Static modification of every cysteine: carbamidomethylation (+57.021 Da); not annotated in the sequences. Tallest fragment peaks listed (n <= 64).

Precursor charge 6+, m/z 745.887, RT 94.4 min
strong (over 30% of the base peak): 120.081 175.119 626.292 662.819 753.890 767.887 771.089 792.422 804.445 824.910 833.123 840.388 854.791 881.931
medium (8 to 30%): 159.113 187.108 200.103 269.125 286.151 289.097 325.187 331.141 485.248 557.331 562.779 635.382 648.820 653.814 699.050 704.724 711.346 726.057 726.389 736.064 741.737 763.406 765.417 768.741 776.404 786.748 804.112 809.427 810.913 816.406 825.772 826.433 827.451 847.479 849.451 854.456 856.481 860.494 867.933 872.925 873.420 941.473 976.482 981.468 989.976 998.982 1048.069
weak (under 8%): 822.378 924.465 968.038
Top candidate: ERPQDVDQREAPLNNFSVAQCQLM(ox)KTERPRPNTFIIR, 99%
PTMs: oxidation on M24 | Explained intensity: 63% | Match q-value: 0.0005 | Protein: RAC-alpha serine/threonine-protein kinase (AKT1, P31749) | Position in protein: 40-76 | Organism: Homo sapiens
Identified fragments: y1 175.12; y7 860.49; y9^2 557.33; y10^2 635.38; y17^3 726.06; y18^3 768.74; y19^3 792.42; y21^3 854.46; b2 286.15; b5 626.29; b7 840.39; b9^2 562.78; b11^2 662.82; b12^2 711.35; b13^2 767.89; b14^2 824.91; b15^2 881.93; b17^2 998.98; b2-NH3 269.13; b7-H2O 822.38; b11-H2O^2 653.81; b15-H2O^2 872.93; b15-NH3^2 873.42; b17-H2O^2 989.98; internal SV-CO 159.11; internal SV 187.11; internal AQ 200.10; internal QC 289.10; internal PLN 325.19; internal QREA 485.25; immonium F 120.08; y17^3 iso1 726.39; y21^3 iso1 854.79

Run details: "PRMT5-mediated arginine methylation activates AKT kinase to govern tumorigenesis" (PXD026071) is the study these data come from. The sample was sourced from Homo sapiens. HA-AKT1 immunoprecipitated from transfected HEK293T cells, SDS-PAGE band excised, trypsin digested; EASY nLC 1200, C18 50 cm column, 180 min gradient; Orbitrap Fusion Lumos DDA with HCD; MaxQuant search. For digestion, trypsin was used. Acquisition: HCD on Orbitrap Fusion Lumos.